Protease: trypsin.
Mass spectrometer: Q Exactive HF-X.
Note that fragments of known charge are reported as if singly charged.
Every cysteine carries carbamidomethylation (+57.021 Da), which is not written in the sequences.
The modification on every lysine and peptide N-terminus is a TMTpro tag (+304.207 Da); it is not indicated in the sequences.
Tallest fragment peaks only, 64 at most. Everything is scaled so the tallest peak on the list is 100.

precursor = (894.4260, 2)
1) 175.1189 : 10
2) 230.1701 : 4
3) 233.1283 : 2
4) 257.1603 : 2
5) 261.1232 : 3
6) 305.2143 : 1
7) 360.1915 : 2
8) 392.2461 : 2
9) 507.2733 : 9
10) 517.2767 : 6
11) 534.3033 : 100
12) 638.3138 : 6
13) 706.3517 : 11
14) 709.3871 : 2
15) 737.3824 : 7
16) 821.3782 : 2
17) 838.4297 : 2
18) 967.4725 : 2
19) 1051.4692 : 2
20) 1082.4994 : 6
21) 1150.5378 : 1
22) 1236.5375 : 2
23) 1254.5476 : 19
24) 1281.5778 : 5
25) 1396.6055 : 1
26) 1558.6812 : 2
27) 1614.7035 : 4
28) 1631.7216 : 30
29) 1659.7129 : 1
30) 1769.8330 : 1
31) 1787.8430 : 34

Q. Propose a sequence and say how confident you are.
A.
1. SDMVTEDGDPYVR, 99%

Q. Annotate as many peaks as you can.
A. 175.1189: y1 | 233.1283: internal PY-CO | 257.1603: y2-NH3 | 261.1232: internal PY | 305.2143: cleaved tag | 360.1915: internal PYV | 392.2461: b1 | 507.2733: b2 | 517.2767: y4-NH3 | 534.3033: y4 | 638.3138: b3 | 706.3517: y6 | 709.3871: a4 | 737.3824: b4 | 821.3782: y7 | 838.4297: b5 | 967.4725: b6 | 1051.4692: y9 | 1082.4994: b7 | 1150.5378: y10 | 1236.5375: b9-H2O | 1254.5476: b9 | 1281.5778: y11 | 1396.6055: y12 | 1787.8430: precursor

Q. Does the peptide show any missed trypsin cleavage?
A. No.